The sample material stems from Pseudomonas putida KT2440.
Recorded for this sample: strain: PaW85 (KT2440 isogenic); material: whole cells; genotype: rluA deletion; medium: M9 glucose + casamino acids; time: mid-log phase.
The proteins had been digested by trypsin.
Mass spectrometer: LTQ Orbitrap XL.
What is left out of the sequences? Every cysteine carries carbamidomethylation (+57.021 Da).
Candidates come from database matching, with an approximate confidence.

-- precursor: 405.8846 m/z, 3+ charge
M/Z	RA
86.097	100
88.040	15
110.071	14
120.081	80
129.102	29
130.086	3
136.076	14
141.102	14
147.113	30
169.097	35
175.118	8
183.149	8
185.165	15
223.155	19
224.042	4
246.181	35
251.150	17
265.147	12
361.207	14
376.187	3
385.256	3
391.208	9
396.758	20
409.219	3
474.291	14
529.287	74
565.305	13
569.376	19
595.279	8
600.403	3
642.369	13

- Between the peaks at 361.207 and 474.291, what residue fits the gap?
  That is a gap of 113.084, so it matches leucine or isoleucine (L/I) (residue mass 113.084).

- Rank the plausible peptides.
  HIASADFLDVK [0.99]

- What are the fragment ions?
  y1 = 147.113, y2 = 246.181, y3 = 361.207, y4 = 474.291, b2 = 251.150, b4 = 409.219, b6 = 595.279, y1-H2O = 129.102, y1-NH3 = 130.086, b4-H2O = 391.208, a2 = 223.155, DFL internal = 376.187, imm L/I = 86.097, imm D = 88.040, imm H = 110.071, imm F = 120.081

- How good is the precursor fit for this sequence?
  m/z calculated: 405.8838. Resulting error: +2.0 ppm.

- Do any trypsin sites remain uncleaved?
  None were missed.